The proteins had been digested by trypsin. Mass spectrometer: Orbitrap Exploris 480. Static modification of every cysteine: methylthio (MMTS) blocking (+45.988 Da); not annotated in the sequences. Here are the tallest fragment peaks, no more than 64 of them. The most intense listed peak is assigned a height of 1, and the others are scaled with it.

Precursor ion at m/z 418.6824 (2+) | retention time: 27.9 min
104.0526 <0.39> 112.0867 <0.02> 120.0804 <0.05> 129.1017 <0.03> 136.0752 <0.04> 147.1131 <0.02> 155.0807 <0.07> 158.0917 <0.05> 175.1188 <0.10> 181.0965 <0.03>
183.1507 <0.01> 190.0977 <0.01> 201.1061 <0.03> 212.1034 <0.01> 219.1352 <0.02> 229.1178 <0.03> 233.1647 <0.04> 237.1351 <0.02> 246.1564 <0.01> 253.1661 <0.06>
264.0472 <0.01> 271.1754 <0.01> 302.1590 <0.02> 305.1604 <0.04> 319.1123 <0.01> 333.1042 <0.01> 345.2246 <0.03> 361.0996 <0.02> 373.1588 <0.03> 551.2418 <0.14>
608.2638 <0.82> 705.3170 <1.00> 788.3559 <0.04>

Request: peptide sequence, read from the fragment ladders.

A precursor at m/z 418.6824 with charge 2+ means a neutral mass of 835.350 Da.

y series, reading in from the C-terminus, initial value water plus a proton (19.018):
y1 175.1188: +156.1010 = R
y2 246.1564: +71.0376 = A
y3 345.2246: +99.0682 = V
y5 551.2418: +206.0172 = tentatively C(+45.99) + G, order unknown
y6 608.2638: +57.0220 = G
y7 705.3170: +97.0532 = P
Remaining mass between the last y ion and MH+: 131.04 = M

The steps fix MPG<206.0172>VAR, where a mass stands for residues that they leave open.

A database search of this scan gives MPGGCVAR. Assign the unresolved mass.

206.0172 Da is GC(mmts), whose residues add up to 206.018.
Its calculated mass is 835.350 Da, and the precursor gives 835.350.

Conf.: almost certain, 99%
Matched peaks:
175.1188 → y1
246.1564 → y2
345.2246 → y3
551.2418 → y5
608.2638 → y6
705.3170 → y7
158.0917 → y1-NH3
201.1061 → a2
155.0807 → int PG
212.1034 → int PGG
264.0472 → int GGC
361.0996 → int PGGC
104.0526 → M immonium
112.0867 → R-NH3 immonium